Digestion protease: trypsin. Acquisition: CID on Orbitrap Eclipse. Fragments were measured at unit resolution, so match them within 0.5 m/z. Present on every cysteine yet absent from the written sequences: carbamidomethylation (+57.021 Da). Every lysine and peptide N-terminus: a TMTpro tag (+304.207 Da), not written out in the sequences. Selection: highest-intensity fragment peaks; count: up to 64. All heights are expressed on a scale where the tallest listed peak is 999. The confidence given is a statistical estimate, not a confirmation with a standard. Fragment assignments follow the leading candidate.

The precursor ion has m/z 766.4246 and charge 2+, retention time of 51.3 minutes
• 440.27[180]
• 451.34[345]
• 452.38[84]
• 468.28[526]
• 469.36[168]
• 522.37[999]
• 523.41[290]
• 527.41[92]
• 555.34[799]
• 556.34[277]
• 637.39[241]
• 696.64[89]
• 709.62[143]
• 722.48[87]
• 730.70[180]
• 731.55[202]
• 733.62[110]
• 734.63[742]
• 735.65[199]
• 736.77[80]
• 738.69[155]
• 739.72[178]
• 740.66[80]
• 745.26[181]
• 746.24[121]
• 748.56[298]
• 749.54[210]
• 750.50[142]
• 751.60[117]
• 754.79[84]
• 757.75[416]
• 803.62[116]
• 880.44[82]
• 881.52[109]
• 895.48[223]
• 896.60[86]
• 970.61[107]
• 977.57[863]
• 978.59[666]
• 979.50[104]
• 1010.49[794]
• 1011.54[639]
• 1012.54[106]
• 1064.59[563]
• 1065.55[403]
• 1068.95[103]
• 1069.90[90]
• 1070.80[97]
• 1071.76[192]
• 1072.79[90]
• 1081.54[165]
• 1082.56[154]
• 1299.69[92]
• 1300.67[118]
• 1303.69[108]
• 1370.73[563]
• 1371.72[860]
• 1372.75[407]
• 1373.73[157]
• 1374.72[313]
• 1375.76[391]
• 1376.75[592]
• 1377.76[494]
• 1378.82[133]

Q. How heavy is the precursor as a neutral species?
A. From (m/z − 1.00728) × 2 we get 1530.835 Da.

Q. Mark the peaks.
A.
| m/z | ion |
|---|---|
| 451.34 | y1+ +K |
| 522.37 | y2+ +A |
| 637.39 | y3+ +D |
| 880.44 | y5+ +GW |
| 977.57 | y6+ +P |
| 1064.59 | y7+ +S |
| 468.28 | b1+ +Y |
| 555.34 | b2+ +S |
| 895.48 | b5+ +PGW |
| 1010.49 | b6+ +D |
| 1081.54 | b7+ +A |
| 440.27 | a1+ |
| 527.41 | a2+ |
| 757.75 | prec-H2O++ |
| 452.38 | y1+ isotope |
| 469.36 | b1+ isotope |
| 523.41 | y2+ isotope |
| 556.34 | b2+ isotope |
| 896.60 | b5+ isotope |
| 978.59 | y6+ isotope |
| 1011.54 | b6+ isotope |
| 1065.55 | y7+ isotope |

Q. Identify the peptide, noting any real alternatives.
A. YSPGWDAK [0.99]

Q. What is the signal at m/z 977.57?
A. The signal at m/z 977.57 is annotated y6+: the last 6 residues (PGWDAK), charge 1+.

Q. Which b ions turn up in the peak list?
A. b1, b2, b5, b6 and b7.

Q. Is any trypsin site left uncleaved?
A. No, none.

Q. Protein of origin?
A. Retinol dehydrogenase 5 (RDH5, Q92781), residues 281 to 288.